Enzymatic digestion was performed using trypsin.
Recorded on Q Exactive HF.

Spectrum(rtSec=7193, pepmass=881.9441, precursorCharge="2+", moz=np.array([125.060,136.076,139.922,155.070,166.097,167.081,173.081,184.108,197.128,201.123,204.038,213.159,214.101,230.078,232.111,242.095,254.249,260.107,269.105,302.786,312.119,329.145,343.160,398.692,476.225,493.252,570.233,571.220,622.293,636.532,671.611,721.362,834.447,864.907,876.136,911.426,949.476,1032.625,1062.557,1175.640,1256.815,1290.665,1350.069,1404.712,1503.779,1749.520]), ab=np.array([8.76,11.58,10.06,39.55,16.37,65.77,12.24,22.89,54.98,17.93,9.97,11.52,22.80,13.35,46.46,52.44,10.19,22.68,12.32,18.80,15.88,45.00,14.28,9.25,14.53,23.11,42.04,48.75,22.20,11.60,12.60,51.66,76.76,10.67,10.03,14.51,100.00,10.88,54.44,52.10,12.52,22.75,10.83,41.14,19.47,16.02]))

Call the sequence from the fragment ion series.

Precursor m/z = 881.9441, charge = 2+, neutral mass = 1761.874 Da.

y ladder, starting at 19.018 for water plus a proton, read from the C-terminus:
y(n) 493.252: +474.234 = an unresolved gap
y(n) 622.293: +129.041 = E
y(n) 721.362: +99.069 = V
y(n) 834.447: +113.085 = L/I
y(n) 949.476: +115.029 = D
y(n) 1062.557: +113.081 = L/I
y(n) 1175.640: +113.083 = L/I
y(n) 1290.665: +115.025 = D
y(n) 1404.712: +114.047 = N
y(n) 1503.779: +99.067 = V
Gap between the last y ion and the whole peptide (MH+): 259.10 = a gap, perhaps C(+57.02) + V, or M + Q

These singly charged ions give only part of the sequence: <259.10>VNDLLDLVE<474.234>. Leu and Ile weigh the same, so both are written L.

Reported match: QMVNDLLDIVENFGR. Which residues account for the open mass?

QM weighs 259.099, for the gap of 259.10.
NFGR weighs 474.234, for the gap of 474.234.
Its calculated mass is 1761.872 Da, and the precursor gives 1761.874.

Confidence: 99%
Annotated peaks: {"949.476": "y8", "834.447": "y7", "1062.557": "y9", "242.095": "b2-H2O", "1175.640": "y10", "721.362": "y6", "571.220": "b5-NH3", "232.111": "a2", "329.145": "internal VND", "570.233": "b5-H2O", "1404.712": "y12", "493.252": "y4", "1290.665": "y11", "260.107": "b2", "622.293": "y5", "1503.779": "y13", "476.225": "y4-NH3", "911.426": "b8-H2O", "343.160": "internal NDL", "230.078": "internal ND", "213.159": "internal IV"}